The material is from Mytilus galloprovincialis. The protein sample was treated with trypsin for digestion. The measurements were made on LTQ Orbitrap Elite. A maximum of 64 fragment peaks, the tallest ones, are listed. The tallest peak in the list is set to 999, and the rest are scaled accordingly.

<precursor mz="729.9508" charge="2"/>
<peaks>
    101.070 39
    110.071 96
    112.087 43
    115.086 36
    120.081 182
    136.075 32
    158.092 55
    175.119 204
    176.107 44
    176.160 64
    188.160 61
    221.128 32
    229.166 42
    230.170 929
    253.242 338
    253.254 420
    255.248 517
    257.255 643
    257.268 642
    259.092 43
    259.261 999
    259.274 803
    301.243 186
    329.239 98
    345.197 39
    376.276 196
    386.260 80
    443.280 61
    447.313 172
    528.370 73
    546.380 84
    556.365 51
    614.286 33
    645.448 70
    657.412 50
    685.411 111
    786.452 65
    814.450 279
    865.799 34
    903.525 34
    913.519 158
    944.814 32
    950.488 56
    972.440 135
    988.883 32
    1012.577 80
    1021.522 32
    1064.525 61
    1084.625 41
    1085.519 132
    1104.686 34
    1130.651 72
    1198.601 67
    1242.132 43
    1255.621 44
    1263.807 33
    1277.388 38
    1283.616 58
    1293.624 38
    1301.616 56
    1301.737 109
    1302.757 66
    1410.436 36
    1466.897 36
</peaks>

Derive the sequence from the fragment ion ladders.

With m/z 729.9508 and charge 2+, the precursor has a neutral mass of 1457.887 Da.

Stepping through the y ions from the C-terminus, beginning from water plus a proton (19.018):
y1 376.276: +357.258 = K(+229.16)
y2 447.313: +71.037 = A
y3 546.380: +99.067 = V
y4 645.448: +99.068 = V
y6 903.525: +258.077 = possibly E + E
y? 1130.651: +227.126 = a gap (could be A + R, or L/I + N, or Q + V, in either order)
Subtracting the last y ion from MH+: 328.24 = V with the terminal +229.16

From a start of one proton (1.007), the b ions read from the N-terminal end:
b1 329.239: +328.232 = V with the terminal +229.16
b2 386.260: +57.021 = G
b3 443.280: +57.020 = G
b4 556.365: +113.085 = L/I
b5 685.411: +129.046 = E
b6 814.450: +129.039 = E
b7 913.519: +99.069 = V
b8 1012.577: +99.058 = V
From the final b ion to the full peptide (MH+, water subtracted): 428.31 = a gap (could be A + K(+229.16), in either order)

The peptide matched here is [TMT6plex]-VGGIEEVVAK[TMT6plex]; its mass is calculated as 1457.886 Da. The masses do not tell L from I, so that choice is not read from the ladders.

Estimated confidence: 99%
Peak annotations: 230.170 is intact tag, 301.243 is a1, 329.239 is b1, 376.276 is y1, 386.260 is b2, 443.280 is b3, 447.313 is y2, 528.370 is y3-H2O, 546.380 is y3, 556.365 is b4, 645.448 is y4, 657.412 is a5, 685.411 is b5, 786.452 is a6, 814.450 is b6, 903.525 is y6, 913.519 is b7, 1012.577 is b8, 1130.651 is y9